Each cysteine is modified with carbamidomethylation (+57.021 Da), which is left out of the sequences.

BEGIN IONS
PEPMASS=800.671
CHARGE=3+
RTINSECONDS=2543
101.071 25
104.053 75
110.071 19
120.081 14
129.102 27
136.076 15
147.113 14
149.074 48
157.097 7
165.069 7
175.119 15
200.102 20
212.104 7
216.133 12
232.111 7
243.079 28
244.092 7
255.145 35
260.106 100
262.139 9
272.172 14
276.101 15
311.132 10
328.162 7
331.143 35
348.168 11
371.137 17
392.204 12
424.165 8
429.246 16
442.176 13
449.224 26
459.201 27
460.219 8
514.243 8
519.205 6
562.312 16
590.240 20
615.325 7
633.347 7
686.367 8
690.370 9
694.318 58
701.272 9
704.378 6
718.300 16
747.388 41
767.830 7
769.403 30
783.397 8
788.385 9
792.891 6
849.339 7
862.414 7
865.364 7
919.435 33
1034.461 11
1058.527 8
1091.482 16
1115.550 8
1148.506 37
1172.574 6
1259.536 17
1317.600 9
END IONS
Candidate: MQAQMQMQM[+15.9949]QGGDGDGGALGHHV
Estimated confidence: 0.90
Other contenders: MQAQMQM[+15.9949]QMQGGDGDGGALGHHV (prob. 0.05)
Formula: C94H150N32O34S4; Calculated monoisotopic mass: 2398.9875 Da; Intensity explained: 61%; Cleavages seen: 18 of 22; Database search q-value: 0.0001; Taxon: Homo sapiens; Observed mass: 2398.991 Da; Stretches of unproven order: M1-Q2, Q8-Q10, H22-V23
Peak identities, taking the likeliest candidate: 260.106 (b2), 104.053 (immonium M), 747.388 (y8), 1148.506 (y13), 331.143 (b3), 255.145 (y2), 919.435 (y10), 243.079 (b2-NH3), 459.201 (b4), 449.224 (y4), 101.071 (immonium Q), 200.102 (int. QA), 590.240 (b5), 110.071 (immonium H), 1259.536 (y14-NH3), 1091.482 (y12), 562.312 (y5), 718.300 (b6), 276.101 (int. QM[+15.9949]), 442.176 (b4-NH3), 392.204 (y3), 1034.461 (y11), 701.272 (b6-NH3), 690.370 (y7), 460.219 (y10^2), 862.414 (y9), 328.162 (int. QAQ), 849.339 (b7), 633.347 (y6), 232.111 (a2), 519.205 (int. QMQM)

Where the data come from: Sample from Homo sapiens. The proteins had been digested by trypsin. Precursors were fragmented using HCD; instrument: Q Exactive Plus.